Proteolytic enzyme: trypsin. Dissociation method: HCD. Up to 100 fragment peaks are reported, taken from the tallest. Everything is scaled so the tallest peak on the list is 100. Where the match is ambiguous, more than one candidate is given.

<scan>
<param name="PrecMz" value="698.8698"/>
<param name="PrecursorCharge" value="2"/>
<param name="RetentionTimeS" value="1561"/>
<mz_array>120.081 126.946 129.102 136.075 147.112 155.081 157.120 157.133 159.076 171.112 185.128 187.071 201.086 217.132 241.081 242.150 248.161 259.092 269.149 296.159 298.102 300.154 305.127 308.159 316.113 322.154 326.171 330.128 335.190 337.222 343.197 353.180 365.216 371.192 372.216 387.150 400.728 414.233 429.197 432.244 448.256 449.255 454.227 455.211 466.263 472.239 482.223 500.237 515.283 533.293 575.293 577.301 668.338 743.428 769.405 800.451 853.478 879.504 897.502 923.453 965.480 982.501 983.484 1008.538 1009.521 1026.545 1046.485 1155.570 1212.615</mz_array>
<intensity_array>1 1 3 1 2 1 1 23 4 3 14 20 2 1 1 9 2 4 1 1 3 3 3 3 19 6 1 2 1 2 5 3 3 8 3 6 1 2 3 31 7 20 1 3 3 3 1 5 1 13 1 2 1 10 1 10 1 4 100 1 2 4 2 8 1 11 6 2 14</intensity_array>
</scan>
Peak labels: nothing assigned
Likeliest peptide: unassigned